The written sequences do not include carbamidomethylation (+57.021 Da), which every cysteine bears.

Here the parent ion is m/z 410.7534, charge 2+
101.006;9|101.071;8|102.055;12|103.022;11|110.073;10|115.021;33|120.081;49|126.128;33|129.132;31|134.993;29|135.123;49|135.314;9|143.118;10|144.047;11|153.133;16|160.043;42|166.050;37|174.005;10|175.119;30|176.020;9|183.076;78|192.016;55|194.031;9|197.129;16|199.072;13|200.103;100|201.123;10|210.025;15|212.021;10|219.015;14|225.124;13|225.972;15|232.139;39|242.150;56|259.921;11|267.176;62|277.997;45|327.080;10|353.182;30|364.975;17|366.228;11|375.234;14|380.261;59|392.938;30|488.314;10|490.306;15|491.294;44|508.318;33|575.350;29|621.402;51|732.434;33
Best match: AQIQLNK[Label:13C(6)]
Est. probability: 0.99
Modifications: a heavy SILAC label on K7
Chemical formula: C29[13C]6H63N11O11
Precursor error: +1.5 ppm
Matched intensity: 40%
Bonds covered: 6 of 6
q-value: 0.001
Source protein: DNA topoisomerase 2-alpha (Top2a, Q01320)
Organism: Mus musculus
Stretches of unproven order: none
Explained peaks: [(101.071, "immonium Q"), (135.123, "y1-H2O"), (153.133, "y1"), (183.076, "b2-NH3"), (200.103, "b2"), (267.176, "y2"), (375.234, "y6++"), (380.261, "y3"), (490.306, "y4-H2O"), (491.294, "y4-NH3"), (508.318, "y4"), (621.402, "y5"), (732.434, "y6-NH3")]

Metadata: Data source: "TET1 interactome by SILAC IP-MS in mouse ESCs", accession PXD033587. This sample is of Mus musculus origin. Conditions of this sample: material: embryonic stem cells; silac mix: Tet1 FLAG IP (light) vs empty vector IP (heavy). Protein cleavage by trypsin. The instrument in this experiment was LTQ Orbitrap Velos; ions were fragmented by HCD.